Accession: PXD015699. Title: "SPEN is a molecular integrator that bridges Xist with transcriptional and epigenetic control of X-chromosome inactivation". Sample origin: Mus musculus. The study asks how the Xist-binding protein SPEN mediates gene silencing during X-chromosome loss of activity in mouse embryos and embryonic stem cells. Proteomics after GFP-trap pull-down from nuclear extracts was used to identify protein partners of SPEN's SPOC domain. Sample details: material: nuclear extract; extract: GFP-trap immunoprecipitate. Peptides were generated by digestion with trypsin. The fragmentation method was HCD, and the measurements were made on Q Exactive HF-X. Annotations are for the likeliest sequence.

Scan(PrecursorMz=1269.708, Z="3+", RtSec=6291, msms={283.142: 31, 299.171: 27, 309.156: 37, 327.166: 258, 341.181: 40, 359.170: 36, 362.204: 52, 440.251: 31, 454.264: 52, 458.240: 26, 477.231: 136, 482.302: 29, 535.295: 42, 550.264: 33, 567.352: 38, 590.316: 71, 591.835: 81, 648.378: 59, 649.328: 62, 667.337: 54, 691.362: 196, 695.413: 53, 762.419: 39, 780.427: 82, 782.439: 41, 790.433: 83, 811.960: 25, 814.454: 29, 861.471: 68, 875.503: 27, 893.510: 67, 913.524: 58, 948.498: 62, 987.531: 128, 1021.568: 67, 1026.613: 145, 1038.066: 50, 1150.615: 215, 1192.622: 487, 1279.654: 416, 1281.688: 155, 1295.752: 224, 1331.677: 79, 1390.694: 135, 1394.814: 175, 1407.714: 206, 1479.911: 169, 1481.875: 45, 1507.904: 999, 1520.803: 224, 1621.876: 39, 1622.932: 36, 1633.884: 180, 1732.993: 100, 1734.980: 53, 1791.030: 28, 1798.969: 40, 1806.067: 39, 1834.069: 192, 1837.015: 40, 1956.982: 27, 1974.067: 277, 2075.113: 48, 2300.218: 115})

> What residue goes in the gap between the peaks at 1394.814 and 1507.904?
Peak-to-peak difference 113.090; matches leucine or isoleucine (L/I), residue mass 113.084.

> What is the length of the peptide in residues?
36 amino acid residues.

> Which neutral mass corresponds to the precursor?
Subtract 1.00728 from the m/z and multiply the result by 3: 3806.102 Da.

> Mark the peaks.
362.204: y3
477.231: y4
590.316: y5
691.362: y6
790.433: y7
861.471: y8
948.498: y9
1192.622: y11
1279.654: y12
1407.714: y13
1520.803: y14
1633.884: y15
1974.067: y19
987.531: y19 2+
2075.113: y20
2300.218: y22
1150.615: y22 2+
913.524: b8
1026.613: b9
1394.814: b13
1507.904: b14
1834.069: b17
1390.694: y13-NH3
1479.911: a14
1806.067: a17
309.156: int(PQT-H2O)
327.166: int(PQT)
341.181: int(PGSV)
359.170: int(PNF)
440.251: int(LPQT)
454.264: int(PGSVL)
458.240: int(PNFV)
482.302: int(PSALL)
567.352: int(PGSVLL)

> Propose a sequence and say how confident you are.
VLPNFVSRLPSALLPQTPGSVLLQSPFSAVTLDQSK (confidence 0.99)

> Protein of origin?
Sal-like protein 4 (Sall4, Q8BX22), residues 323 to 358.

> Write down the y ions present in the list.
y3, y4, y5, y6, y7, y8, y9, y11, y12, y13, y14, y15, y19, y20 and y22.

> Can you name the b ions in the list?
b8, b9, b13, b14 and b17.